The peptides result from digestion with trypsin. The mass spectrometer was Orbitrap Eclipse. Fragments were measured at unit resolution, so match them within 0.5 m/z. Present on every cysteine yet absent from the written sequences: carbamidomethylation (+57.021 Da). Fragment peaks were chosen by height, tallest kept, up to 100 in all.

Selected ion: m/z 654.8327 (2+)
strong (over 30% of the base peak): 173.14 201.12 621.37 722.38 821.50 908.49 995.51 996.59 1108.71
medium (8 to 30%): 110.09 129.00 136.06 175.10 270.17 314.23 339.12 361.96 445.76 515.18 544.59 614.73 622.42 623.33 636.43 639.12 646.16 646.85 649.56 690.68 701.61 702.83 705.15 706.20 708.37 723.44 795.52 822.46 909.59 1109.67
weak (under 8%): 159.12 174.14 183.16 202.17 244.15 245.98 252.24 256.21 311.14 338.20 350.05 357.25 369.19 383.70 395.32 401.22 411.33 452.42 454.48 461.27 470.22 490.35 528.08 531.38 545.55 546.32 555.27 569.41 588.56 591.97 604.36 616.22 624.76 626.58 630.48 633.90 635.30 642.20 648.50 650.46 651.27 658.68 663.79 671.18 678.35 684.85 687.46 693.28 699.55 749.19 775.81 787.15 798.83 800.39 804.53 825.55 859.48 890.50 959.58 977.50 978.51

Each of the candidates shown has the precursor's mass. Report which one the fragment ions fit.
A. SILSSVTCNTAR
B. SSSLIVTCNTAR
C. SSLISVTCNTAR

A, SILSSVTCNTAR. Series b and y, matched ions: 16 for A, 8 for B and 11 for C.

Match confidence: secure
Assigned peaks: 173.14 [a2], 995.51 [y9], 201.12 [b2], 722.38 [y6], 996.59 [y9 13C], 908.49 [y8], 1108.71 [y10], 821.50 [y7], 621.37 [y5], 909.59 [y8 13C], 1109.67 [y10 13C], 723.44 [y6 13C], 822.46 [y7 13C], 445.76 [y8-H2O++], 314.23 [b3], 175.10 [y1], 622.42 [y5 13C], 361.96 [y6++], 646.16 [prec-H2O++], 977.50 [y9-H2O], 183.16 [b2-H2O], 470.22 [b5-H2O], 461.27 [y4], 890.50 [y8-H2O], 604.36 [y5-NH3], 569.41 [b6-H2O], 401.22 [b4]